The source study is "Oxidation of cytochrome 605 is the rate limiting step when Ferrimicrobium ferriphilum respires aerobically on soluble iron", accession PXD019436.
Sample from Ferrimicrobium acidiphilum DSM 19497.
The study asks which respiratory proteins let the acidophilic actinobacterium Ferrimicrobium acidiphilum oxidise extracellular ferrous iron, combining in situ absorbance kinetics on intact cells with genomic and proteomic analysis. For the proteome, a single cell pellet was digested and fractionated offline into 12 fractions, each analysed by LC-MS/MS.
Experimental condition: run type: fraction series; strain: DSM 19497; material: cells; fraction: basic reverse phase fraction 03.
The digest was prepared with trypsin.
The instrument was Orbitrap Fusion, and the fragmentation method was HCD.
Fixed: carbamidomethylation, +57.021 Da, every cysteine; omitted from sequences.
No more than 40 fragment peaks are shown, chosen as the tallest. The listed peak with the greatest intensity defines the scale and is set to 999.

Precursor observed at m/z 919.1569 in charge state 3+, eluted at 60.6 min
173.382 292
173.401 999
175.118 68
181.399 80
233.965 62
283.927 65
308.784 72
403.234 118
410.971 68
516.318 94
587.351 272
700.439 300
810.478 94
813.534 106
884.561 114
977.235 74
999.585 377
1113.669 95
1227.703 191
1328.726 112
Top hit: LAVINDALTSWDQTDIDALIALLDR
Confidence: probable, 90%
Close rivals: none close
Modified residues: none | Formula: C122H199N31O41 | Precursor mass error: +1.8 ppm | Explained intensity: 51% | Protein: MarR family protein (FEAC_28320, A0A0D8FT45) | Taxon: Ferrimicrobium acidiphilum | Neutral mass: 2754.449 Da
Fragment assignments:
173.382 292 n/a
173.401 999 n/a
175.118 68 y1
181.399 80 n/a
233.965 62 n/a
283.927 65 n/a
308.784 72 n/a
403.234 118 y3
410.971 68 n/a
516.318 94 y4
587.351 272 y5
700.439 300 y6
810.478 94 b8
813.534 106 y7
884.561 114 y8
977.235 74 n/a
999.585 377 y9
1113.669 95 n/a
1227.703 191 y11
1328.726 112 y12